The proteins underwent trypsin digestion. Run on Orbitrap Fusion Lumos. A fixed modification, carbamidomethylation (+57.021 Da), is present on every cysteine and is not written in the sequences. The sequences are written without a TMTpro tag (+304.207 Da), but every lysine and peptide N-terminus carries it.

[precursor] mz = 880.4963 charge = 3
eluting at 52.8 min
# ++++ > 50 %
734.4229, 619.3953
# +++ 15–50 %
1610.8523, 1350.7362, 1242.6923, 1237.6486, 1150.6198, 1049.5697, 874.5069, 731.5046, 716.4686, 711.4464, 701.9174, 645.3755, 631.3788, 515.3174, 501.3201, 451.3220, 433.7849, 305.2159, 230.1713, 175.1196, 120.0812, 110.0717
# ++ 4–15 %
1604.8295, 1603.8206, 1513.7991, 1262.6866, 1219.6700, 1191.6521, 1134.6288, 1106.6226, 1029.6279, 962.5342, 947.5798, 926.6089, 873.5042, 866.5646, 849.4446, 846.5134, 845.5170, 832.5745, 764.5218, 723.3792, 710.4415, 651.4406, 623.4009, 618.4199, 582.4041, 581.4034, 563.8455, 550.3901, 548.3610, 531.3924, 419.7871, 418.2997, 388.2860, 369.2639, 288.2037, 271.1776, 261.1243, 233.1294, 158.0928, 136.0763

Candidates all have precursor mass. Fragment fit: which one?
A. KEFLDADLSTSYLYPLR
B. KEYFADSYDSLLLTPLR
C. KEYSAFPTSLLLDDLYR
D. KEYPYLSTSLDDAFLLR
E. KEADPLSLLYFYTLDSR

(D)

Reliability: 0.99
What each peak is:
  175.1196 y1
  288.2037 y2
  548.3610 y4
  619.3953 y5
  734.4229 y6
  849.4446 y7
  962.5342 y8
  1049.5697 y9
  1150.6198 y10
  1237.6486 y11
  1350.7362 y12
  1513.7991 y13
  1610.8523 y14
  369.2639 b1++
  866.5646 b2
  433.7849 b2++
  1029.6279 b3
  515.3174 b3++
  563.8455 b4++
  645.3755 b5++
  701.9174 b6++
  158.0928 y1-NH3
  271.1776 y2-NH3
  233.1294 internal YP-CO
  261.1243 internal YP
  120.0812 Imm-F
  136.0763 Imm-Y
  305.2159 whole tag